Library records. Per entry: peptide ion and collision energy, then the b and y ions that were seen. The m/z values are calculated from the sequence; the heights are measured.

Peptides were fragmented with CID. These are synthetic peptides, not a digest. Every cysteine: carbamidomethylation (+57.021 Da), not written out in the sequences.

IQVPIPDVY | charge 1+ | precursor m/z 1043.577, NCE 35
341.218;30 [b3+]
438.271;20 [b4+]
493.229;480 [y4+]
551.355;240 [b5+]
648.408;10 [b6+]
703.366;1000 [y6+]
763.435;50 [b7+]
802.435;130 [y7+]
862.503;340 [b8+]

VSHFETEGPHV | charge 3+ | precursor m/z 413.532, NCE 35
118.086;10 [y1+]
187.108;20 [b2+]
205.113;10 [y4++]
255.145;230 [y2+]
300.642;80 [b5++]
320.158;90 [y6++]
324.167;30 [b3+]
351.166;90 [b6++]
352.198;100 [y3+]
384.680;100 [y7++]
409.219;10 [y4+]
444.198;20 [b8++]
458.214;30 [y8++]
471.235;30 [b4+]
492.725;30 [b9++]
526.743;80 [y9++]
538.262;130 [y5+]
561.254;1000 [b10++]
570.259;480 [y10++]
600.278;80 [b5+]
639.310;70 [y6+]
701.325;40 [b6+]

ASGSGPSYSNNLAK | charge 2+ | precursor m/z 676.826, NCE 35
218.150;70 [y2+]
303.130;70 [b4+]
331.234;50 [y3+]
360.151;100 [b5+]
445.277;110 [y4+]
457.204;10 [b6+]
497.254;320 [y9++]
525.764;420 [y10++]
544.236;40 [b7+]
559.320;180 [y5+]
569.280;260 [y11++]
597.791;860 [y12++]
641.307;170 [y13++]
646.352;760 [y6+]
707.299;80 [b8+]
794.332;30 [b9+]
809.415;380 [y7+]
896.447;110 [y8+]
908.374;30 [b10+]
993.500;1000 [y9+]
1022.417;40 [b11+]
1050.521;530 [y10+]
1135.501;110 [b12+]
1137.553;60 [y11+]
1194.575;60 [y12+]
1206.539;110 [b13+]

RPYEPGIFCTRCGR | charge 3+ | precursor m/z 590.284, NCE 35
175.119;10 [y1+]
232.140;10 [y2+]
254.161;20 [b2+]
325.164;20 [y5++]
392.171;60 [y3+]
405.179;20 [y6++]
407.216;30 [b7++]
417.224;40 [b3+]
478.713;30 [y7++]
480.751;30 [b8++]
535.255;20 [y8++]
546.267;300 [b4+]
548.272;30 [y4+]
560.766;70 [b9++]
563.766;20 [y9++]
612.292;740 [y10++]
676.814;40 [y11++]
689.340;20 [b11++]
700.341;170 [b6+]
758.345;110 [y12++]
769.356;20 [b12++]
797.866;120 [b13++]
806.872;1000 [y13++]
809.351;20 [y6+]
813.425;190 [b7+]
960.494;30 [b8+]

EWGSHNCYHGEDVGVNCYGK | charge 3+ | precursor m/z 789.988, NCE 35
299.124;41 [b5++]
316.129;41 [b2+]
356.146;41 [b6++]
367.198;122 [y3+]
460.183;41 [b4+]
506.232;41 [y9++]
517.693;82 [b8++]
527.228;143 [y4+]
586.222;204 [b9++]
597.242;102 [b5+]
599.264;41 [y11++]
614.733;82 [b10++]
641.271;531 [y5+]
667.793;367 [y12++]
679.254;265 [b11++]
711.284;82 [b6+]
736.768;265 [b12++]
740.340;326 [y6+]
749.325;204 [y13++]
797.361;857 [y7+]
814.813;102 [b14++]
829.340;245 [y14++]
864.347;143 [b15++]
871.315;41 [b7+]
886.362;816 [y15++]
896.429;816 [y8+]
921.368;41 [b16++]
954.891;592 [y16++]
998.407;204 [y17++]
1001.384;41 [b17++]
1011.456;469 [y9+]
1026.918;1000 [y18++]
1034.379;82 [b8+]
1082.915;102 [b18++]
1111.426;224 [b19++]
1119.958;20 [y19++]
1140.499;184 [y10+]
1171.437;20 [b9+]
1197.521;816 [y11+]
1334.579;41 [y12+]

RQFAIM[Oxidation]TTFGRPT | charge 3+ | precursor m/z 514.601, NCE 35
217.118;10 [y2+]
289.158;10 [y5++]
339.682;10 [y6++]
373.219;20 [y3+]
382.200;50 [b6++]
390.206;20 [y7++]
430.241;140 [y4+]
432.235;30 [b3+]
463.724;30 [y8++]
483.247;150 [b8++]
503.272;1000 [b4+]
556.781;100 [b9++]
577.309;210 [y5+]
616.357;40 [b5+]
663.343;70 [b11++]
678.357;30 [y6+]
779.405;30 [y7+]

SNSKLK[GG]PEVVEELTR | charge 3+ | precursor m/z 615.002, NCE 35
175.119;20 [y1+]
202.082;60 [b2+]
276.167;110 [y2+]
289.114;20 [b3+]
324.172;40 [y5++]
373.706;90 [y6++]
386.719;70 [b6++]
389.251;160 [y3+]
417.209;20 [b4+]
423.240;40 [y7++]
435.246;40 [b7++]
487.761;40 [y8++]
499.767;110 [b8++]
518.293;290 [y4+]
530.293;40 [b5+]
536.288;1000 [y9++]
549.301;220 [b9++]
598.835;270 [b10++]
647.336;510 [y5+]
657.357;150 [y10++]
663.357;130 [b11++]
713.899;50 [y11++]
727.878;90 [b12++]
746.404;290 [y6+]
772.431;210 [b6+]
777.946;140 [y12++]
784.420;70 [b13++]
821.462;280 [y13++]
834.944;30 [b14++]
845.473;130 [y7+]
869.484;10 [b7+]
878.484;30 [y14++]
974.515;20 [y8+]
998.527;20 [b8+]
1071.568;230 [y9+]
1097.595;40 [b9+]
1196.663;20 [b10+]